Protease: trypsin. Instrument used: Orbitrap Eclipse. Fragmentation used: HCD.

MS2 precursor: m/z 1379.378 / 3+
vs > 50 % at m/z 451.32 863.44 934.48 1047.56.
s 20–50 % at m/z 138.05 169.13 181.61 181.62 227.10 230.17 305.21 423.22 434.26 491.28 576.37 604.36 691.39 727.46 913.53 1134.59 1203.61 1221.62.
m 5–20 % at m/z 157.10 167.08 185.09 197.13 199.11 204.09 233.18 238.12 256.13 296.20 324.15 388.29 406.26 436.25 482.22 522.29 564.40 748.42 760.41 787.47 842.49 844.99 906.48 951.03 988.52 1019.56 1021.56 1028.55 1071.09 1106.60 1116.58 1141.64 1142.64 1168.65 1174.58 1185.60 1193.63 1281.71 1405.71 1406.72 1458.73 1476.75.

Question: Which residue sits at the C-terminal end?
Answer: Lysine [K].

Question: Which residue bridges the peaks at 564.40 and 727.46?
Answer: The residue mass of tyrosine (Y) is 163.06, which matches the gap of 163.06.

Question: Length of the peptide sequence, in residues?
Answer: Peptide length = 31 residues.

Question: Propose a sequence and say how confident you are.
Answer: (tmtpro)-EGLSGDALSSPSAPEPVVGT(ph)PDDK(tmtpro)LDADYIK(tmtpro) 99%

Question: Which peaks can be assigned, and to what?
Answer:
- 451.32: y1
- 564.40: y2
- 727.46: y3
- 842.49: y4
- 913.53: y5
- 1028.55: y6
- 1141.64: y7
- 787.47: y8++
- 844.99: y9++
- 951.03: y11++
- 434.26: b1
- 491.28: b2
- 604.36: b3
- 691.39: b4
- 748.42: b5
- 863.44: b6
- 934.48: b7
- 1047.56: b8
- 1134.59: b9
- 1221.62: b10
- 1405.71: b12
- 1476.75: b13
- 1168.65: y16-H3PO4++
- 1116.58: b9-H2O
- 1203.61: b10-H2O
- 1458.73: b13-H2O
- 406.26: a1
- 576.37: a3
- 906.48: a7
- 1019.56: a8
- 1106.60: a9
- 1193.63: a10
- 157.10: VG internal
- 167.08: SP-H2O internal
- 169.13: PV-CO internal
- 185.09: SP internal
- 197.13: PV internal
- 199.11: PE-CO internal
- 227.10: PE internal
- 238.12: PSA-H2O internal
- 256.13: PSA internal
- 296.20: PVV internal
- 324.15: PEP internal
- 423.22: PEPV internal
- 482.22: PSAPE internal
- 522.29: PEPVV internal
- 760.41: PDDK(tmtpro) internal
- 988.52: PDDK(tmtpro)LD internal
- 305.21: tag ion
- 1142.64: y7 13C
- 1406.72: b12 13C

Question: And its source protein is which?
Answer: SEC14-like protein 1 (SEC14L1, Q92503), residues 215 to 245.